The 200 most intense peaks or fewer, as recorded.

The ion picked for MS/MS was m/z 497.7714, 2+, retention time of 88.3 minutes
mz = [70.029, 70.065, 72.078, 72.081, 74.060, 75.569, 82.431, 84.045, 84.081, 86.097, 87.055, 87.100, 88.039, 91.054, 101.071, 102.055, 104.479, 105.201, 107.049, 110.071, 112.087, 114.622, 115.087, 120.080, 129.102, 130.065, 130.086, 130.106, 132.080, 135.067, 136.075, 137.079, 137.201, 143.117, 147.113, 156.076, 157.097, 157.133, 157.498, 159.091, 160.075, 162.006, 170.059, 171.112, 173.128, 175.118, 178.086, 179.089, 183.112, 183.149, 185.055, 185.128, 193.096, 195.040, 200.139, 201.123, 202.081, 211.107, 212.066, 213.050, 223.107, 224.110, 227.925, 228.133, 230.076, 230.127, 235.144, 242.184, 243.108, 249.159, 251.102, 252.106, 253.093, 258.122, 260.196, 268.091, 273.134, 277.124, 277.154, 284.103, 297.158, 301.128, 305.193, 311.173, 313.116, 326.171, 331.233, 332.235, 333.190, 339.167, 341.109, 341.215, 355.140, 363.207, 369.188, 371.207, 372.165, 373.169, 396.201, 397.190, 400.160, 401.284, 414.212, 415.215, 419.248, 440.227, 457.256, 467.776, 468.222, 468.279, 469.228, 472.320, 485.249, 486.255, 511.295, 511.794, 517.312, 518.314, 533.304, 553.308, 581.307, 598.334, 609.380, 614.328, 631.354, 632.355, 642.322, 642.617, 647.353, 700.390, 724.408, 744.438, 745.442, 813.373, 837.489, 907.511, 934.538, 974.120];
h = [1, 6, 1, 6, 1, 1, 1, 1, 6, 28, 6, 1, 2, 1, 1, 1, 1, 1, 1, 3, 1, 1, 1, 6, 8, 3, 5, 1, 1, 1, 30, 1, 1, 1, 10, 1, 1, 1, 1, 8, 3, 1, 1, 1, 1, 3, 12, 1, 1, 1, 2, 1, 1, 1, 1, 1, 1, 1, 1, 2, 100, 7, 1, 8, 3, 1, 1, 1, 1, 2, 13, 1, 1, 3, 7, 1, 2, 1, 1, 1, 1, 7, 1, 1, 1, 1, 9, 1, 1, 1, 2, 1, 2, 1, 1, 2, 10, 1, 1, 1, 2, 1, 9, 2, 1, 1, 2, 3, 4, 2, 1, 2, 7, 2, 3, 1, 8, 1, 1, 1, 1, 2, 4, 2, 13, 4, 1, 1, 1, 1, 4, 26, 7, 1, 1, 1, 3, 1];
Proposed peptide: SYLNWALK
Chance of being right: 99%
Molecular formula: C48H71N11O12; Monoisotopic mass: 993.5284 Da; Precursor mass error: -0.1 ppm; Share of listed intensity explained: 73%; Backbone bonds with an ion: 6 of 7; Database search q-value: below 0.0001; Precursor neutral mass: 993.528 Da; Residues the ladder does not order: S1-Y2
Assigned peaks:
y1 147.113
y2 260.196
y3 331.233
y4 517.312
y5 631.354
y6 744.438
b2 251.102
y1-18 129.102
y1-17 130.086
y2-18 242.184
y5-17 614.328
a2 223.107
internal AL-28 157.133
internal AL 185.128
internal LN-28 200.139
internal LN 228.133
internal WA-28 230.127
internal YL-28 249.159
internal WA 258.122
internal NW-28 273.134
internal YL 277.154
internal NW 301.128
internal WAL 371.207
internal NWA 372.165
internal LNW 414.212
internal LNWA 485.249
K-17 immonium 84.081
L/I immonium 86.097
N immonium 87.055
Y immonium 136.075
W immonium 159.091
L/I immonium isotope 87.100
y1-18 isotope 130.106
Y immonium isotope 137.079
a2 isotope 224.110
b2 isotope 252.106
y3 isotope 332.235
internal NWA isotope 373.169
internal LNW isotope 415.215
internal LNWA isotope 486.255
y4 isotope 518.314
y5 isotope 632.355
y6 isotope 745.442
Apparently also in the isolation window: DNAGLSPLDHALIR [z=3] - y1 175.118, b2 230.076, y3 401.284, y4 472.320, y5 609.380, y6 724.408, y7 837.489, y8 934.538

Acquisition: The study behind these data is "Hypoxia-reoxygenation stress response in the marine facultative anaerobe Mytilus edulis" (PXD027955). The origin of the sample is Mytilus edulis. Recorded for this sample: material: digestive gland mitochondria; extract: phosphoprotein enrichment; treatment: normoxic control. Proteins were cut into peptides with trypsin. The spectra were recorded on Q Exactive.